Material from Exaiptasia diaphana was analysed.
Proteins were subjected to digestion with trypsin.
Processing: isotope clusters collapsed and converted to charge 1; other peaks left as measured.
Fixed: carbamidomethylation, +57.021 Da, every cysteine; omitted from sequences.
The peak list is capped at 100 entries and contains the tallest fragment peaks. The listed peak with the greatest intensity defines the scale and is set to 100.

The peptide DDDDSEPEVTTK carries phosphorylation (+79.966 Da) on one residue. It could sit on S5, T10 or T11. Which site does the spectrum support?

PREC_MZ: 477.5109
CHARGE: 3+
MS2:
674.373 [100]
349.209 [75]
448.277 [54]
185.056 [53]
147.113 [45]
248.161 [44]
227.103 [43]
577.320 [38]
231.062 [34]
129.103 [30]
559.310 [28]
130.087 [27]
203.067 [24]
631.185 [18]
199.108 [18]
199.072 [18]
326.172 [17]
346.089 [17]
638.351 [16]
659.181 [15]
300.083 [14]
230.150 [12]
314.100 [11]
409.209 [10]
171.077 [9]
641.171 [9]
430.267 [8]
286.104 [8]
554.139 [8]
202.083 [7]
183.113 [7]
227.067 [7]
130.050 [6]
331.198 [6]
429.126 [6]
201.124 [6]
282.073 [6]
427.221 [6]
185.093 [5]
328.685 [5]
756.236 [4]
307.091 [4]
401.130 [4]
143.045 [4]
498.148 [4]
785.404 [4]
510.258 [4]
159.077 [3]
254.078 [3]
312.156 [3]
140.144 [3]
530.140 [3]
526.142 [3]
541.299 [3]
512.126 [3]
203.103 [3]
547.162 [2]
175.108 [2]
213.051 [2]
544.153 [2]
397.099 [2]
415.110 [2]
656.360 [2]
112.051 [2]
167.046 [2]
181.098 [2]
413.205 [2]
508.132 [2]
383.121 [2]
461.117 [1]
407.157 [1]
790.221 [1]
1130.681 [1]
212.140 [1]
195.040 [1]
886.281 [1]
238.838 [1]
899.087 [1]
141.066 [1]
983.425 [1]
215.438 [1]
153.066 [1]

Checked against y3 at 349.209, y4 at 448.277 and y6 at 674.373: S5 fits, no fit for T10. A fit to y3 at 349.209, y4 at 448.277 and y6 at 674.373 is obtained with S5 and not with T11. Site = S5; peptide = DDDDS[Phospho]EPEVTTK.

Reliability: 99%
Assigned peaks:
y1-H2O 129.10
y1-NH3 130.09
y1 147.11
y3 2+ 175.11
internal-VT-H2O 183.11
internal-TT-H2O 185.09
internal-EP-CO 199.11
internal-VT 201.12
a2 203.07
internal-TT 203.10
b2-H2O 213.05
internal-EP 227.10
y2-H2O 230.15
b2 231.06
y2 248.16
internal-PEV 326.17
y6-H2O 2+ 328.69
y3-H2O 331.20
b3 346.09
y3 349.21
internal-PEVT 427.22
y4-H2O 430.27
y4 448.28
b4 461.12
b5-H3PO4 530.14
y5-H2O 559.31
y5 577.32
y6-H2O 656.36
b6-H3PO4 659.18
y6 674.37
b7-H3PO4 756.24
y7-H2O 785.40